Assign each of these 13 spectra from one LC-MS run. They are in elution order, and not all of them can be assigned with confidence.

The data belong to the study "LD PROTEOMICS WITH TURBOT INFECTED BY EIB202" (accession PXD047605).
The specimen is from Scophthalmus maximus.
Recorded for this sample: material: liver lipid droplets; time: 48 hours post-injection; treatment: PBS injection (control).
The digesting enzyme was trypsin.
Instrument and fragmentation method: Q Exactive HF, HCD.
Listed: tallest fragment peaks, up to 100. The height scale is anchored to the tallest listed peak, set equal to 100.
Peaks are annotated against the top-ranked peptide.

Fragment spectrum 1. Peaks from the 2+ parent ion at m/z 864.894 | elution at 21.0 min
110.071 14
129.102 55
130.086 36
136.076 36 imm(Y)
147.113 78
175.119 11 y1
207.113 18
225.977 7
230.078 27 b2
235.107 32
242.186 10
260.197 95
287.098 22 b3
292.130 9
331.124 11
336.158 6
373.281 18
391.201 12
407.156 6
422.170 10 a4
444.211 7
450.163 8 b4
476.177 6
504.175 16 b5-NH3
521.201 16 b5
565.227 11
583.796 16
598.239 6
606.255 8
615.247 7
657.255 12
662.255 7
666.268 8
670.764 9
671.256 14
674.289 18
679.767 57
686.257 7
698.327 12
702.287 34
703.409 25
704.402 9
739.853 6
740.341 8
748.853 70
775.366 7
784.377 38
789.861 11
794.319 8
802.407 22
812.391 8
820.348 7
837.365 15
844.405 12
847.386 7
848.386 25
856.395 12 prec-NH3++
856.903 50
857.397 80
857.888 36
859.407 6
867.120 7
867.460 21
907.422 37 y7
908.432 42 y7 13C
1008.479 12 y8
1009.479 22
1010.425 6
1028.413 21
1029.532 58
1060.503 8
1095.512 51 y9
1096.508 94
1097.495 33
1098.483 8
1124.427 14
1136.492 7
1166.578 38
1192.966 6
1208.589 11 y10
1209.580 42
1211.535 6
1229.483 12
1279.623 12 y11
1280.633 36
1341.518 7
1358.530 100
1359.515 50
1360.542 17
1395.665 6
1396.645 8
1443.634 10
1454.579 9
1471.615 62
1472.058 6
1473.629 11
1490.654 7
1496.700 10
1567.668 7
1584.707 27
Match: NN[Deamidated]GYAISTPTNEQYR 0.80; N[Deamidated]NGYAISTPTNEQYR 0.10
The site of the modification is ambiguous.

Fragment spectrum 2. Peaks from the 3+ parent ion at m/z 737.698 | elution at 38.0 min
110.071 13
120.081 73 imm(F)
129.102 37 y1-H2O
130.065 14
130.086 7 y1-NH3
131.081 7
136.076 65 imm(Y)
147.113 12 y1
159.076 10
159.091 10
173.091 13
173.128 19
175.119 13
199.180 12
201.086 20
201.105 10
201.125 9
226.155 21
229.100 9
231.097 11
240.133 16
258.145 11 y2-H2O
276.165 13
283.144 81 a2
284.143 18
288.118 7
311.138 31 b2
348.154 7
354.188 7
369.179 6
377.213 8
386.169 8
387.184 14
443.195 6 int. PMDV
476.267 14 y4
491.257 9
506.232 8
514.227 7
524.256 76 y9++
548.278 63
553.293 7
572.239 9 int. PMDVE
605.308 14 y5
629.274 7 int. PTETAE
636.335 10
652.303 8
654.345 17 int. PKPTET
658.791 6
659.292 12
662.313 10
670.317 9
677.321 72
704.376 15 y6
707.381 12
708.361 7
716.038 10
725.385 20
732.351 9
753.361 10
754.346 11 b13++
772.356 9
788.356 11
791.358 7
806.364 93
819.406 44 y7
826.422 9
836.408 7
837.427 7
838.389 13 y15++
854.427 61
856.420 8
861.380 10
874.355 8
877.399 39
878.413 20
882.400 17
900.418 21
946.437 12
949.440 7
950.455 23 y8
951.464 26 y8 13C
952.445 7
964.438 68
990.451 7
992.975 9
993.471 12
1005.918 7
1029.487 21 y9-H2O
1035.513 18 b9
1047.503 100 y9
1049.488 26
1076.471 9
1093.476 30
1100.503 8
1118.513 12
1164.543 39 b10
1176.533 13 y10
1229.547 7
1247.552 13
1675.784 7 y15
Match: FYPKPTETAEPMDVESLEK 0.90

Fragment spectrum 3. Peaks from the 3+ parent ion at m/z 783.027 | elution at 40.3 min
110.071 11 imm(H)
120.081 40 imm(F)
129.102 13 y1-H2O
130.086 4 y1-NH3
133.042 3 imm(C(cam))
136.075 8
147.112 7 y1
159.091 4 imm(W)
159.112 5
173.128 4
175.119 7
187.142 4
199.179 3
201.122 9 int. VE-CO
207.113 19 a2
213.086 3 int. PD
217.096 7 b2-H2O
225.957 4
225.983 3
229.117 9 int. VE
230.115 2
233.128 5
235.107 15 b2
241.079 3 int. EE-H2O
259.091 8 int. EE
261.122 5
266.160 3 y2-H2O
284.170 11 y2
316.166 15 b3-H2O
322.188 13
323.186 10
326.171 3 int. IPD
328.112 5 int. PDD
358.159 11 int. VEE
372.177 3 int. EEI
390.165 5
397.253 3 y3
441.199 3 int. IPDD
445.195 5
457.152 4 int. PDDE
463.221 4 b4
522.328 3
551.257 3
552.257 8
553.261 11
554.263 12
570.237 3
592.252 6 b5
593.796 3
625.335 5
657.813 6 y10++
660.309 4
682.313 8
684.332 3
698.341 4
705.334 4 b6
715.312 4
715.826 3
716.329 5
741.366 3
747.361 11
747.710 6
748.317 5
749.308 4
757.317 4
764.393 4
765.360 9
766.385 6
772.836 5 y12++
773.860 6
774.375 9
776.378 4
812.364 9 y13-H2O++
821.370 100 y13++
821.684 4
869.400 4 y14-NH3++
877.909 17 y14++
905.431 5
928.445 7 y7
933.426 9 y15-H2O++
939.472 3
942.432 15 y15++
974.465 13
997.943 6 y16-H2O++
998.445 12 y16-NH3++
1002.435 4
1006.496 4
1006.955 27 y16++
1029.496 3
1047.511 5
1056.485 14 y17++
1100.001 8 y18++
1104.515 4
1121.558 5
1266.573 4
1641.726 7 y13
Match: FSVEEIPDDEKEC[Carbamidomethyl]ANWLHK isolated at M+1 0.99

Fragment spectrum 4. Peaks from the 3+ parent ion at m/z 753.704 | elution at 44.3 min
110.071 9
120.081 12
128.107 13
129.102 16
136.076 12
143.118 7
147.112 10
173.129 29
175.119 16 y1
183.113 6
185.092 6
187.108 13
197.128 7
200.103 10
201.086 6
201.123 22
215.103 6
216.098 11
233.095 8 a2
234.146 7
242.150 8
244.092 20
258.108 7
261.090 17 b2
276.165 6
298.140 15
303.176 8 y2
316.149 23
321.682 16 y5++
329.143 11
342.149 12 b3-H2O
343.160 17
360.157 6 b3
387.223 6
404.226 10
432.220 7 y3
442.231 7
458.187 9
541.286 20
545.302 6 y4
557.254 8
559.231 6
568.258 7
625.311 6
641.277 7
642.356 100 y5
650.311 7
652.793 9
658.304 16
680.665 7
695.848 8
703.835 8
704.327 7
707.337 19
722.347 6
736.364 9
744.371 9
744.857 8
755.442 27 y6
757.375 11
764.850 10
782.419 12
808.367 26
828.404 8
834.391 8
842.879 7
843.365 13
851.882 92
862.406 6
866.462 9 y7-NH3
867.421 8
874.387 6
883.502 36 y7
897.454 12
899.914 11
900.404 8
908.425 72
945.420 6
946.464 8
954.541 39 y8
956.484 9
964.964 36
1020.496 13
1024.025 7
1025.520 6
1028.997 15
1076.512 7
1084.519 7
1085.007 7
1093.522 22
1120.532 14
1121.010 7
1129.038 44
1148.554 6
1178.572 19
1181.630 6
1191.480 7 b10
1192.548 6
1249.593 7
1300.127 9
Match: EMVANQEQM[Oxidation]NLAQLPLEQR isolated at M+1 0.98

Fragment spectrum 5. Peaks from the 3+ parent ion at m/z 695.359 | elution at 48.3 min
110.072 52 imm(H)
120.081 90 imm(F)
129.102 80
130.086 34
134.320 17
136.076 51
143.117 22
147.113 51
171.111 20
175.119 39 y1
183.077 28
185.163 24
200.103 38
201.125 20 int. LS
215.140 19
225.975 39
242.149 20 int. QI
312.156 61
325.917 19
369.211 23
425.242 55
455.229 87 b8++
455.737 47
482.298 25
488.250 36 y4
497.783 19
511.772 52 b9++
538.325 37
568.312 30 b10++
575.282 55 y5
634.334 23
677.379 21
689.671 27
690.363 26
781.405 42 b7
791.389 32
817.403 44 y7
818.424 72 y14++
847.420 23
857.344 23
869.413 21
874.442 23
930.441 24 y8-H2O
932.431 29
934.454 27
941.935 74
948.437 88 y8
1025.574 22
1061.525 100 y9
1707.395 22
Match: GDFKPVHQIIMELSPSER isolated at M+1 0.99

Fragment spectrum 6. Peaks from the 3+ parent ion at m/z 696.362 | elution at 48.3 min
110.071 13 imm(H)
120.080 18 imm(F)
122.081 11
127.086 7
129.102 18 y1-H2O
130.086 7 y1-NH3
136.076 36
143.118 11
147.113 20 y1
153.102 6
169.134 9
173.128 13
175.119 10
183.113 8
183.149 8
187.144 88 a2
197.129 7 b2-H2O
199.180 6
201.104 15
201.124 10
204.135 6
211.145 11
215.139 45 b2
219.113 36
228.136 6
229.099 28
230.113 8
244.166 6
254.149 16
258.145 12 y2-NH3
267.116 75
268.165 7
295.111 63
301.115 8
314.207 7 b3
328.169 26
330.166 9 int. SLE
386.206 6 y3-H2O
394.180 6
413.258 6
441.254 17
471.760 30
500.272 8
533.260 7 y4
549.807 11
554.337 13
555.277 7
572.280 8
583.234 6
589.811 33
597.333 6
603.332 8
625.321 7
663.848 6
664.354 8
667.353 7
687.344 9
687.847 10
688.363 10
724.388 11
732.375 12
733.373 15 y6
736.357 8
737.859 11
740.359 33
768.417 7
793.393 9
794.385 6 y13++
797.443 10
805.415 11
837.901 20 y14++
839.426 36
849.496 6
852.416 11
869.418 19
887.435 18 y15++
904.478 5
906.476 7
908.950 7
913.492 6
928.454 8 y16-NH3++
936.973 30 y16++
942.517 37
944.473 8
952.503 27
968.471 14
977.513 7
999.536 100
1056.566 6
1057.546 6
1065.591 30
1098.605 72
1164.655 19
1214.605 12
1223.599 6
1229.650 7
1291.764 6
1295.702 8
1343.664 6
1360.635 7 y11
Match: TIVVSVQHDDFISLEEQK 0.99

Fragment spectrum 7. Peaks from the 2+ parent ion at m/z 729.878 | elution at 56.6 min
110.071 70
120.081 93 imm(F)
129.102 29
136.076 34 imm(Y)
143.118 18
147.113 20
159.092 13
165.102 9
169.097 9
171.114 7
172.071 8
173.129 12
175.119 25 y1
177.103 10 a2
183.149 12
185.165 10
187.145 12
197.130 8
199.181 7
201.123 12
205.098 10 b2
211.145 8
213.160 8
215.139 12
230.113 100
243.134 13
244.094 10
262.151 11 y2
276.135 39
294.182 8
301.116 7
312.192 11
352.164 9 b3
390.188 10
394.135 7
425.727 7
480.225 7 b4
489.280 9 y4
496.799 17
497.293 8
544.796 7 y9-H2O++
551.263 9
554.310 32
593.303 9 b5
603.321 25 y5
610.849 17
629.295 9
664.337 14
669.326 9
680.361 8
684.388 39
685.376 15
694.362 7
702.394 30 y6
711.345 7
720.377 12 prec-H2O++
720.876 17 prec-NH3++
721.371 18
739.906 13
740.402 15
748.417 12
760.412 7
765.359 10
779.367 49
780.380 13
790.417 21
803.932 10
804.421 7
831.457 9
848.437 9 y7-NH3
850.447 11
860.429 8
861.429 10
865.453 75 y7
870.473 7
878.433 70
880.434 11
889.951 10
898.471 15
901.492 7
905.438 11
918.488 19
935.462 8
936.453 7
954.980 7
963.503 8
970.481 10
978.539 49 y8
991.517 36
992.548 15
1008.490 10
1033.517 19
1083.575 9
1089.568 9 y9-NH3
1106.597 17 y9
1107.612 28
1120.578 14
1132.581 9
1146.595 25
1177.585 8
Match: GFFQLYVNQVSR isolated at M+1 0.90

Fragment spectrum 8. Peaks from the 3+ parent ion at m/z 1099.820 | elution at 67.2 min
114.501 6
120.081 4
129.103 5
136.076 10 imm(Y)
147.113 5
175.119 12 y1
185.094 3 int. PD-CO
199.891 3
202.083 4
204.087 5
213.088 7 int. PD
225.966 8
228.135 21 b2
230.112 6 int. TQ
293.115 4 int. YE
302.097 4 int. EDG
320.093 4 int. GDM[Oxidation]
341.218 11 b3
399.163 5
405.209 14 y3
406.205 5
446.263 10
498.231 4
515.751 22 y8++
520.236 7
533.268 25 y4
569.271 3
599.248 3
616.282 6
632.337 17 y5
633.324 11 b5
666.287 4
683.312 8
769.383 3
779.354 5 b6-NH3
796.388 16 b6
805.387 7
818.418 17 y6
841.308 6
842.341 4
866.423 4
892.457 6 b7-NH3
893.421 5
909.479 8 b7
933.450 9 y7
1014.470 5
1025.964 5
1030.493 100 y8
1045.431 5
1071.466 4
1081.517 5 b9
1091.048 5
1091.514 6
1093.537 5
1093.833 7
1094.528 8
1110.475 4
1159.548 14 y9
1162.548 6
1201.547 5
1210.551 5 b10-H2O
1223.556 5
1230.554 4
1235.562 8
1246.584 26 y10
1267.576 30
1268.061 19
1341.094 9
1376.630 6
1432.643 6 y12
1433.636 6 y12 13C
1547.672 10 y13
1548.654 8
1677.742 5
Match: INLYEYIGDM[Oxidation]YTQEDGESEPDWVQTER isolated at M+1 0.98

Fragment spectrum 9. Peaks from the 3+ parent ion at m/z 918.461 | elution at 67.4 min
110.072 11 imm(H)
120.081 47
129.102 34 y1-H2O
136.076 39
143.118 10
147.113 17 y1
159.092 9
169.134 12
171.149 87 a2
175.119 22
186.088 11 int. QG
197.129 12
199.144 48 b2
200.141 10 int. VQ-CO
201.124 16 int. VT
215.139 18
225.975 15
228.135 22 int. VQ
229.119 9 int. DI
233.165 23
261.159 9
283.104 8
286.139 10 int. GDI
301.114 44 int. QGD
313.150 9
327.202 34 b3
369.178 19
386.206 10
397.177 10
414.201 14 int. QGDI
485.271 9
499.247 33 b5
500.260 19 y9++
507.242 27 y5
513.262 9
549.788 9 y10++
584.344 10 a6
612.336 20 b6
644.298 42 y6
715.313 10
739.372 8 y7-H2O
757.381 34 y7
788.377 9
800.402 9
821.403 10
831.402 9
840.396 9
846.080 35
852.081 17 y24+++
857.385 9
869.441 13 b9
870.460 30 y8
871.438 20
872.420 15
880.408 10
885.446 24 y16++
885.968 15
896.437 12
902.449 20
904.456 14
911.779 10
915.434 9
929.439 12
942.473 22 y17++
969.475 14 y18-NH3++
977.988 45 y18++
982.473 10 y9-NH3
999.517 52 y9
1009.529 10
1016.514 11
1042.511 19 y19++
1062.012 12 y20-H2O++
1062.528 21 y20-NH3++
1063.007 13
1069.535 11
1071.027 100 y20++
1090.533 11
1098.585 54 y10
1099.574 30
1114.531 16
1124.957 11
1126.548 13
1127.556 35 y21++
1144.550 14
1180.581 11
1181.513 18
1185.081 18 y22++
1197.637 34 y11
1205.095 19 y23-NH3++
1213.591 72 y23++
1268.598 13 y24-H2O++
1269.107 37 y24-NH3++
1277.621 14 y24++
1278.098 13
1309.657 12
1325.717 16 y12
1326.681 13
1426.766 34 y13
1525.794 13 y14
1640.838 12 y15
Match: VVQGDIGEANEDVTQVVELLHSGTDK isolated at M+1 0.99

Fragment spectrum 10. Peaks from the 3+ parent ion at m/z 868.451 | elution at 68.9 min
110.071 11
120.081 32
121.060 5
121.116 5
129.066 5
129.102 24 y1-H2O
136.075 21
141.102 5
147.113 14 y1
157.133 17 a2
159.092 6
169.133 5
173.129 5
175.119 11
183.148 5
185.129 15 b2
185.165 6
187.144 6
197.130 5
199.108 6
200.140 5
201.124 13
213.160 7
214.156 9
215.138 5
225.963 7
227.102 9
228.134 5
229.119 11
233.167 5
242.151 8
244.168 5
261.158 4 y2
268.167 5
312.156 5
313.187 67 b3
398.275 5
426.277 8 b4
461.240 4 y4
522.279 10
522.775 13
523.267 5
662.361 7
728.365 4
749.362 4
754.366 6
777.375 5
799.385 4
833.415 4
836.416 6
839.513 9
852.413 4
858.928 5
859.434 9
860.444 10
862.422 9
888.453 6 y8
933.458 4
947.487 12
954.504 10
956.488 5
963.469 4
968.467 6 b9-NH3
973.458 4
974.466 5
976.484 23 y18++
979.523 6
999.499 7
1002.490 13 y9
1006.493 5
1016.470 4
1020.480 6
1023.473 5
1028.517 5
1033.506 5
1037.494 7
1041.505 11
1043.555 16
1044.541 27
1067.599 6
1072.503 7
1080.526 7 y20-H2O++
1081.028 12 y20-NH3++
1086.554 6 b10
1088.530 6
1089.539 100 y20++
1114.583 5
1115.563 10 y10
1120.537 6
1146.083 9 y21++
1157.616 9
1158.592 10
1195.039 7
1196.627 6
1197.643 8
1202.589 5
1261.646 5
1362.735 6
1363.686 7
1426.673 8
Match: ALQIPEPVDTLTSTINVQEAEANK with a sodium ion in place of a proton (+21.982 Da) (unlocalised) 0.40; none of these 0.60

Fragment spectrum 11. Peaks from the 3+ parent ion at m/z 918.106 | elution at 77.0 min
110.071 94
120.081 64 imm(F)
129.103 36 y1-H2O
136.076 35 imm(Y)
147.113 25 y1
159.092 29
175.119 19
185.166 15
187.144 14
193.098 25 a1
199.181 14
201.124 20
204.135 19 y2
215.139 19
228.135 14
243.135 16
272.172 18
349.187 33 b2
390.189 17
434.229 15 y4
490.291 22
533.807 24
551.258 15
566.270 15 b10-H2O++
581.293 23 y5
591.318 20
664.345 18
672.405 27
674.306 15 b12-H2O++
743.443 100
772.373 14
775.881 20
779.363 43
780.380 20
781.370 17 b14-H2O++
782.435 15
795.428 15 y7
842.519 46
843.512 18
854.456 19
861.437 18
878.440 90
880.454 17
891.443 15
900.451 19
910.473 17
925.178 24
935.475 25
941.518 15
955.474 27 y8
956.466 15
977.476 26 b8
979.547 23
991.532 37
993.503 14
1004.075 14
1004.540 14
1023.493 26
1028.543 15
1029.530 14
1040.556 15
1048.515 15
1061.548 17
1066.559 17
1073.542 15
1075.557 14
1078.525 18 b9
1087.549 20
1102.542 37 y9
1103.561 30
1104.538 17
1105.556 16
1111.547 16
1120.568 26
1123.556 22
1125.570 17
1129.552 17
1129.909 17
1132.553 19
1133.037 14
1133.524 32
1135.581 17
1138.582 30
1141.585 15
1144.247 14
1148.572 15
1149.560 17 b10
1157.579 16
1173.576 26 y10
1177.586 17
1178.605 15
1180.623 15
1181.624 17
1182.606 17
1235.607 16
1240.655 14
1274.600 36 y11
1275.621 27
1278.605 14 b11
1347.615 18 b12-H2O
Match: [Carbamidomethyl]-YKPESDSITAESITAFC[Carbamidomethyl]TLFTEGK 0.60; YK[Carbamidomethyl]PESDSITAESITAFC[Carbamidomethyl]TLFTEGK 0.10; none of these 0.30
The site of the modification is ambiguous.

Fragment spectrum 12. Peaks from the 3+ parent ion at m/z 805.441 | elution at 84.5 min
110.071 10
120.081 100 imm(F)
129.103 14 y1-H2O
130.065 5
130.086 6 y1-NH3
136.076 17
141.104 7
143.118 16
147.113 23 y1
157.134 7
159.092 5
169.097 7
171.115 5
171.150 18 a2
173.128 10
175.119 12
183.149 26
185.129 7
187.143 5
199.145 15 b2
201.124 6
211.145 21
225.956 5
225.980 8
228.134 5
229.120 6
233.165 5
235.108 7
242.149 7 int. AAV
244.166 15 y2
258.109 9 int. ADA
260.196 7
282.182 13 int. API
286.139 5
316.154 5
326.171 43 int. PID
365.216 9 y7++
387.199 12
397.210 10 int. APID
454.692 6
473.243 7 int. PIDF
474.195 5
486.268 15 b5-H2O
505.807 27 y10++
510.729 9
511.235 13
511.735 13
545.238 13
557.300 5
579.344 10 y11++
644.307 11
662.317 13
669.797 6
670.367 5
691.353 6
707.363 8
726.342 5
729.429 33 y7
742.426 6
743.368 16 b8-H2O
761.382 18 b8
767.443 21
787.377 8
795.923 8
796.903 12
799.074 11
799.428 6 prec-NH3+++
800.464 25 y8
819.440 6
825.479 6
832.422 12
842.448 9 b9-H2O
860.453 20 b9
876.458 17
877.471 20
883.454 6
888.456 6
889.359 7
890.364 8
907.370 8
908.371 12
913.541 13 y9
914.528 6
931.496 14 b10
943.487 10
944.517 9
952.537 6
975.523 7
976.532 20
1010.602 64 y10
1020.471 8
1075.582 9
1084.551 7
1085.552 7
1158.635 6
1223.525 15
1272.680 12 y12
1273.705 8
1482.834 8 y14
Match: VVSFADAAVAPIDFPIAPAFAVPK isolated at M+1 0.99

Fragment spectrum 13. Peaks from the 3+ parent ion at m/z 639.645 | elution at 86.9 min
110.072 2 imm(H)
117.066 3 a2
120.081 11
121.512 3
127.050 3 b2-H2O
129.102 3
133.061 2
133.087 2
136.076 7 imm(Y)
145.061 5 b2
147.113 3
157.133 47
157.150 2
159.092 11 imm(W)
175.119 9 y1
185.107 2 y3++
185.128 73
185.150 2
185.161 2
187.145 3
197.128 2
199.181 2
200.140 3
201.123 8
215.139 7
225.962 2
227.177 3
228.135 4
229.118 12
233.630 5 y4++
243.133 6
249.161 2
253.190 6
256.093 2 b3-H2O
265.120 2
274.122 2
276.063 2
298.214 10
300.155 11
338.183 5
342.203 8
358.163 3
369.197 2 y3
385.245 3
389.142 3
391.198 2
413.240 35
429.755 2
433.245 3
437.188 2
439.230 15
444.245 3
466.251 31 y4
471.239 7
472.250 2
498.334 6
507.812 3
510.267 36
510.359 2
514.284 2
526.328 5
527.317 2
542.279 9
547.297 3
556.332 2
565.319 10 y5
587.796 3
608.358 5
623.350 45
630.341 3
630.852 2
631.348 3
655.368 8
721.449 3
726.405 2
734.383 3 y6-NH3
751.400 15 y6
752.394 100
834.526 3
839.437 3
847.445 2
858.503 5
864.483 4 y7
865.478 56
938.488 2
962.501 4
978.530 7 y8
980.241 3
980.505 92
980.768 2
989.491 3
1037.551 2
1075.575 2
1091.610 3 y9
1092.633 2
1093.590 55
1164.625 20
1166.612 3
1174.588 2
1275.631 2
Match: GSEDC[Carbamidomethyl]LYLNIWVPHGR isolated at M+1 0.90